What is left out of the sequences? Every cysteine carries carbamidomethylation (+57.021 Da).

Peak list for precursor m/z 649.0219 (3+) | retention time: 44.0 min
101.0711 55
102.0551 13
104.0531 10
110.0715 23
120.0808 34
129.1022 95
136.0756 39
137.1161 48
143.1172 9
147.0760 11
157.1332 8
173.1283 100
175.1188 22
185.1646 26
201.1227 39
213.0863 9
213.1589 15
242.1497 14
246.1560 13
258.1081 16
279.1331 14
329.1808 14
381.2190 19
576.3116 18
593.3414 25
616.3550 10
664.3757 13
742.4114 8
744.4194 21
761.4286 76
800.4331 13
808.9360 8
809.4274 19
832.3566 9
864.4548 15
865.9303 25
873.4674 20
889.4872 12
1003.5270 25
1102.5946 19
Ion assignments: y(1) +R (175.1188), y(5) (593.3414), y(6) +A (664.3757), y(7) +P (761.4286), y(7)(2+) (381.2190), y(8) +Q (889.4872), y(9) +N (1003.5270), y(10) +V (1102.5946), y(14)(2+) (744.4194), y(15)(2+) +E (808.9360), b(2) +SL (201.1227), b(3) +Q (329.1808), y(5)-NH3 (576.3116), y(15)-NH3(2+) (800.4331), y(16)-NH3(2+) (864.4548), a(2) (173.1283), int(LQ) (242.1497), int(QE) (258.1081), imm. Q (101.0711), imm. E (102.0551), imm. F (120.0808)
First choice: SLQESGLKVNQPASFAIR, very high, 99%
Modified residues: none
Theoretical neutral mass: 1944.0429 Da
Precursor error: +0.5 ppm
Intensity explained: 58%
Organism: Homo sapiens
Neutral mass: 1944.044 Da

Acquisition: The sample was taken from Homo sapiens. Experimental condition: material: cell lysate; method: SILAC, Q Exactive; silac pair: MCF-10A vs MCF-7. Fragmentation was carried out by HCD.